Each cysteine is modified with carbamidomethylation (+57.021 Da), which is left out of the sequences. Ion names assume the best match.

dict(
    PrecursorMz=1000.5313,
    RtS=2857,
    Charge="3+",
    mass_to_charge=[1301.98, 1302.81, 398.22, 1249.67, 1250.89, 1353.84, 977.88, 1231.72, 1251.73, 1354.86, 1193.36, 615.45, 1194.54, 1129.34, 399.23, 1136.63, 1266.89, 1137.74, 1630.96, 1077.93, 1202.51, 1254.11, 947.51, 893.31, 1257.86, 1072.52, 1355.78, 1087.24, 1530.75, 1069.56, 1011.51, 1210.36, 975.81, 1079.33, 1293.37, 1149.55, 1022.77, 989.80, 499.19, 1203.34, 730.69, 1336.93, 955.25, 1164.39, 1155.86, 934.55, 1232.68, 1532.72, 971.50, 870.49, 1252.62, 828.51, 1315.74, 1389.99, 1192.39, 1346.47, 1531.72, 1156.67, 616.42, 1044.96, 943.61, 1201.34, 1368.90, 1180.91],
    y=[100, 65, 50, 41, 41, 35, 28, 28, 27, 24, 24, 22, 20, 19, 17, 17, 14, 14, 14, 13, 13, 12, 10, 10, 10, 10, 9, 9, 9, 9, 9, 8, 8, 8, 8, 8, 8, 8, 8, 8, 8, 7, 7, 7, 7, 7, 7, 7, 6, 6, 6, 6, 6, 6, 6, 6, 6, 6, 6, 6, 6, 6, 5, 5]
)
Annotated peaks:
398.22	y4
499.19	y5 +T
828.51	y8 +VMV
1155.86	y23++
934.55	b9
1136.63	b11 +DS
1249.67	b12 +I
1530.75	b15 +PAL
1301.98	b26++
1011.51	y10-NH3
1353.84	y14-NH3
1231.72	b12-H2O
870.49	b18-H2O++
977.88	b20-H2O++
1077.93	b22-H2O++
399.23	y4 13C
1137.74	b11 13C
1232.68	b12-H2O 13C
1354.86	y14-NH3 13C
1531.72	b15 13C
Matches:
* AAYPSTVLMDSIPALVAGVDSLVMVTPPGK (90%)
Elemental formula: C135H223N31O41S2
Theoretical neutral mass: 2998.5759 Da
Precursor mass error: -1.3 ppm
Share of listed intensity explained: 46%
Bond coverage: 8 of 29
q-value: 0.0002
Source protein: Histidinol dehydrogenase (hisD, A0AAC9QSJ8)
Taxon: Eubacterium limosum
Observed mass: 2998.572 Da

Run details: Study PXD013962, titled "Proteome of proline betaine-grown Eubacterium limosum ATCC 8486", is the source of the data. Sample species: Eubacterium limosum. The sample: strain: ATCC 8486; material: cells; medium: defined medium with 50 mM proline betaine; treatment: growth substrate proline betaine. Protein cleavage by trypsin. MS used: Orbitrap Fusion. The fragment scans are low resolution (about ±0.5 m/z).